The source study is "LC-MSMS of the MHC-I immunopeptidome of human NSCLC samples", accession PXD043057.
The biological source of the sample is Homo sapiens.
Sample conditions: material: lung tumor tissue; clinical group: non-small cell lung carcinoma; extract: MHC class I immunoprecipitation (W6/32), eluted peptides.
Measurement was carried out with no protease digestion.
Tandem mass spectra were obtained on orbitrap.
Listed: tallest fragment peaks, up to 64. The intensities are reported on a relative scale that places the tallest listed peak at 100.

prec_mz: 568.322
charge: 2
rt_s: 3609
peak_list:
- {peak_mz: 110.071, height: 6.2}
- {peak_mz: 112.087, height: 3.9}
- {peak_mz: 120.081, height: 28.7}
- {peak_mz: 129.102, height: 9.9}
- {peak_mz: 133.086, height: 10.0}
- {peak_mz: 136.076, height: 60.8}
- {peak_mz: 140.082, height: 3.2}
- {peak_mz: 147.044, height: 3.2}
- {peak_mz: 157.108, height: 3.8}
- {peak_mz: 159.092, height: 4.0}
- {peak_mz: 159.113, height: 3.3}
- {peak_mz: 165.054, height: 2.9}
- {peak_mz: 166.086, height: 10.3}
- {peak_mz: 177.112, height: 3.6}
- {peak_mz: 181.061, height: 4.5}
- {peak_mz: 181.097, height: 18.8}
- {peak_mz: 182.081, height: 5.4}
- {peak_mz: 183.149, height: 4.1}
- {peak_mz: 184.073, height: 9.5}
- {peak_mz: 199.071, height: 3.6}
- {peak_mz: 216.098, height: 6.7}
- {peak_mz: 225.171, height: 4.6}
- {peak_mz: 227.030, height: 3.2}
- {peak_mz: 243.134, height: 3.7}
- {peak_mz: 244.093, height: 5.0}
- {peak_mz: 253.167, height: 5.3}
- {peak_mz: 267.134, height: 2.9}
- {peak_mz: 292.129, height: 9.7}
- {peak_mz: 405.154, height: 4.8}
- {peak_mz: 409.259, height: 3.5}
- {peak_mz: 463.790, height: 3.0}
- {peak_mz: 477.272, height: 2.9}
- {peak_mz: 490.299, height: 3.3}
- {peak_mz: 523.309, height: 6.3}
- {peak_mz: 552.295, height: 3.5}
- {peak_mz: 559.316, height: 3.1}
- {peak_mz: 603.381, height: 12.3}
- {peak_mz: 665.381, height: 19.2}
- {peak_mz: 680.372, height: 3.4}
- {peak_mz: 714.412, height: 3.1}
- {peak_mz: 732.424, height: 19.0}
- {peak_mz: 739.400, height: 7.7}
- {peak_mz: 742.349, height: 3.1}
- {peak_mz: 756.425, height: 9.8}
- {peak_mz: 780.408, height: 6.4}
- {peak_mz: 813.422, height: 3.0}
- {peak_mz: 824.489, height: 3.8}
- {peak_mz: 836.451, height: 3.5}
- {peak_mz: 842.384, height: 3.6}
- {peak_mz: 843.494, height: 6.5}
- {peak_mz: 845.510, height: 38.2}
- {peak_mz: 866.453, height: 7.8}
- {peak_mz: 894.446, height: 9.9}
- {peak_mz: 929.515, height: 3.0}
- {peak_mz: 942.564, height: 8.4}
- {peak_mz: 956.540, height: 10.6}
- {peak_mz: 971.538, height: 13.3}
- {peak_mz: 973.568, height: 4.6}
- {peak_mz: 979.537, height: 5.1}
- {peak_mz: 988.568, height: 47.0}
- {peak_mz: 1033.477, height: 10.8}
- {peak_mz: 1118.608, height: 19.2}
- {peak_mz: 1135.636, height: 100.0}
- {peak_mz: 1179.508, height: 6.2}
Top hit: RLWGSRLTF
How sure: 0.90
Molecular formula: C53H82N16O12; Calculated mass: 1134.6298 Da; Bonds covered: 6 of 8; Observed mass: 1134.629 Da
Fragment matches:
imm R-NH3	112.087
imm F	120.081
imm W	159.092
y1	166.086
b2-NH3	253.167
y2	267.134
b8-NH3 2+	477.272
prec-H2O 2+	559.316
y6	680.372
b6-NH3	739.400
b6	756.425
y7	866.453
y8	979.537
prec	1135.636
Probably mixed in: NENDIRVMF (2+), giving b2 244.093, y4 552.295, y5 665.381, b6 742.349, y6 780.408, y7 894.446